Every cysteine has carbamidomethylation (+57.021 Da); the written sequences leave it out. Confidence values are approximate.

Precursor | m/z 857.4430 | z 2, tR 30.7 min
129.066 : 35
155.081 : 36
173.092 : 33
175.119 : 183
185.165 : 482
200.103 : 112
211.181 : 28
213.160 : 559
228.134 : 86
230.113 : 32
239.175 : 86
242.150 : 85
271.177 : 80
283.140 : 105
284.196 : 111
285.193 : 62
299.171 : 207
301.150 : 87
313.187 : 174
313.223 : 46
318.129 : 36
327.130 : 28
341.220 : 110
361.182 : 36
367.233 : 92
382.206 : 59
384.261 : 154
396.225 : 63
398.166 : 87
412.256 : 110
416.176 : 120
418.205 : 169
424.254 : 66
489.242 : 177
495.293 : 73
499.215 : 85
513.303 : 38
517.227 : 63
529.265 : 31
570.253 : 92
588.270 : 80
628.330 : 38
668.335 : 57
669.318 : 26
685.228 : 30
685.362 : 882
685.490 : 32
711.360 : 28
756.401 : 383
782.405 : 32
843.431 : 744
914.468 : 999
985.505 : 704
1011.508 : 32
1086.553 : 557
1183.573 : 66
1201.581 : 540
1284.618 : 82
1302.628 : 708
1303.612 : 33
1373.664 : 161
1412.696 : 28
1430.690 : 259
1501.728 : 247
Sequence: VLAGATDTAASAPVAGGER
Est. probability: 99%
Modifications: none | Formula: C71H120N22O27 | Calculated monoisotopic mass: 1712.8693 Da | Precursor mass error: +1.2 ppm | Matched intensity: 86% | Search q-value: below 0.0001 | Order taken from the database: V1-L2, P13-V14, G17-E18
Assigned peaks: {"129.066": "AG internal", "155.081": "AT-18 internal", "173.092": "AT internal", "175.119": "y1", "185.165": "a2", "200.103": "AGA internal", "213.160": "b2", "228.134": "VAG internal", "230.113": "GAT internal", "242.150": "LAG internal", "284.196": "b3", "301.150": "AGAT internal", "313.187": "LAGA internal", "313.223": "a4", "318.129": "TDT internal", "341.220": "b4", "361.182": "y3", "382.206": "PVAGG internal", "384.261": "a5", "412.256": "b5", "418.205": "y4", "489.242": "y5", "495.293": "b6-18", "513.303": "b6", "628.330": "b7", "668.335": "y7-17", "685.362": "y7", "711.360": "b8-18", "756.401": "y8", "782.405": "b9-18", "843.431": "y9", "914.468": "y10", "985.505": "y11", "1011.508": "b12-18", "1086.553": "y12", "1183.573": "y13-18", "1201.581": "y13", "1284.618": "y14-18", "1302.628": "y14", "1373.664": "y15", "1430.690": "y16", "1501.728": "y17"}

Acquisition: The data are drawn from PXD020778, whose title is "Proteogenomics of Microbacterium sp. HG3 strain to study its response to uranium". Species of origin: Microbacterium sp. Recorded for this sample: strain: HG3. The digest was prepared with trypsin. Instrument of acquisition: Q Exactive HF.